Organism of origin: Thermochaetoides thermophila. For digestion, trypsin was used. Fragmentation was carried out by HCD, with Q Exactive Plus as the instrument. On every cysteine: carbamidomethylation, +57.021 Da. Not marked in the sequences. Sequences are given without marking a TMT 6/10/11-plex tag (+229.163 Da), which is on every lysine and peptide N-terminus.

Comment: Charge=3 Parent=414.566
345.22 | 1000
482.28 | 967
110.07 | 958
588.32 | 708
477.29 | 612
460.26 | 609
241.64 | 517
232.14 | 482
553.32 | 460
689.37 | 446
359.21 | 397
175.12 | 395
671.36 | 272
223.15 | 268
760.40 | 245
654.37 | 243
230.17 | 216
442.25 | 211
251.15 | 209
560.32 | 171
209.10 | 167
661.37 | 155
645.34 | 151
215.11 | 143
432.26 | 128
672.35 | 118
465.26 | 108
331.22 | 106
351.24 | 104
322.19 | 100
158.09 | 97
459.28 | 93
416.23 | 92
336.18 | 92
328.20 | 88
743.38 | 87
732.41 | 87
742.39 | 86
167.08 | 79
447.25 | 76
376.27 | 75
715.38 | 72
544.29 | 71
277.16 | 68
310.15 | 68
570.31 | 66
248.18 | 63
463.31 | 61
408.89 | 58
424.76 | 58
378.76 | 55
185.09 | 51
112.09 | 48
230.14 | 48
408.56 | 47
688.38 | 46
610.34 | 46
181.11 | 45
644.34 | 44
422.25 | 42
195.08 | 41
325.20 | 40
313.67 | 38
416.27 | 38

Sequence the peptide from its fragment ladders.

Precursor (3+) at m/z 414.566: neutral mass 1240.676 Da.

y ions, from the C-terminus, starting at water plus a proton (19.018):
y1 175.12: +156.10 = R
y2 232.14: +57.02 = G
y3 345.22: +113.08 = L/I
y4 482.28: +137.06 = H
y5 553.32: +71.04 = A
y6 654.37: +101.05 = T
Beyond the last y ion, up to the whole peptide (MH+): 587.31 = a gap, left open

b series, N-terminal end first, starting from the mass of a proton (1.007):
b1 359.21: +358.20 = E with the terminal +229.16
b2 460.26: +101.05 = T
b3 588.32: +128.06 = Q
b4 689.37: +101.05 = T
b5 760.40: +71.03 = A

The matched peptide reads ETQTAHIGR and has a calculated mass of 1240.673 Da. The ladders do not distinguish L from I.

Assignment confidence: very high, 99%
What each peak is: {"110.07": "imm(H)", "112.09": "imm(R-NH3)", "158.09": "y1-NH3", "175.12": "y1", "181.11": "internal AH-CO", "209.10": "internal AH", "215.11": "y2-NH3", "223.15": "internal HI-CO", "230.17": "intact tag", "232.14": "y2", "241.64": "y4++", "251.15": "internal HI", "277.16": "y5++", "310.15": "internal TAH", "322.19": "internal AHI", "328.20": "y3-NH3", "331.22": "a1", "345.22": "y3", "359.21": "b1", "408.56": "precursor-H2O+++", "408.89": "precursor-NH3+++", "432.26": "a2", "460.26": "b2", "465.26": "y4-NH3", "482.28": "y4", "553.32": "y5", "560.32": "a3", "570.31": "b3-H2O", "588.32": "b3", "654.37": "y6", "661.37": "a4", "671.36": "b4-H2O", "689.37": "b4", "732.41": "a5", "742.39": "b5-H2O", "743.38": "b5-NH3", "760.40": "b5"}